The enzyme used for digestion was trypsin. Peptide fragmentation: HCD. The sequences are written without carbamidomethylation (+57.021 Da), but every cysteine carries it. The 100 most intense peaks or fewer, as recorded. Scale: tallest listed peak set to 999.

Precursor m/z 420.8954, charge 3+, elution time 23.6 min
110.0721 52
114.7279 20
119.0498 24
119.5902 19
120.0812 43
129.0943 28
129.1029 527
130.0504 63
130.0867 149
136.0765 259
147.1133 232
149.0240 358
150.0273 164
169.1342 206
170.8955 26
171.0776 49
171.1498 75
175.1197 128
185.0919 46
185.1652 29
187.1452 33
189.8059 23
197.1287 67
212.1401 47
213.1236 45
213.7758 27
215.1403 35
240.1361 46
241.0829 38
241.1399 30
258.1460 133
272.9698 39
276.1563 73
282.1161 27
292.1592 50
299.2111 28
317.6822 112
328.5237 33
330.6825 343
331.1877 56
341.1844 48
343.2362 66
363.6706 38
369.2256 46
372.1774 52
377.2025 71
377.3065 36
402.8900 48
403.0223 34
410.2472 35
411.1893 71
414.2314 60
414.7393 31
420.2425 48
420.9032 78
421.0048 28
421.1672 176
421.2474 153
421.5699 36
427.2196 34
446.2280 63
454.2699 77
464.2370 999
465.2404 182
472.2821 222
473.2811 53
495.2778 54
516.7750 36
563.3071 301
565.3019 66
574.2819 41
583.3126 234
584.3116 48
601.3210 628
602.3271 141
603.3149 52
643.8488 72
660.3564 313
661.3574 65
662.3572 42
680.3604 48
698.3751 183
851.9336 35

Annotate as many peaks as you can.
y1 +K at 147.11 | y2 +E at 276.16 | y3 +T at 377.20 | y4 +S at 464.24 | y5 +V at 563.31 | y6 +P at 660.36 | y6(2+) at 330.68 | b3 +KTL at 343.24 | b4 +E at 472.28 | b5 +E at 601.32 | b6 +P at 698.38 | y1-H2O at 129.10 | y1-NH3 at 130.09 | y2-H2O at 258.15 | y4-H2O at 446.23 | b2-H2O at 212.14 | b2-NH3 at 213.12 | b4-H2O at 454.27 | b5-H2O at 583.31 | b5-H2O(2+) at 292.16 | b6-H2O at 680.36 | internal PV-CO at 169.13 | internal TL-CO at 187.15 | internal PV at 197.13 | internal TL at 215.14 | internal LEE at 372.18 | y6(2+)+i at 331.19 | y4+i at 465.24 | b4+i at 473.28 | b5-H2O+i at 584.31 | b5+i at 602.33 | y6+i at 661.36 | y6+2i at 662.36

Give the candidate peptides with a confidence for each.
* KTLEEPVSTEK (99%)

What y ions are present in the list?
y1, y2, y3, y4, y5 and y6.

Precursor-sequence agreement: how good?
The mass error is +2.8 ppm, as the calculated m/z is 420.8942.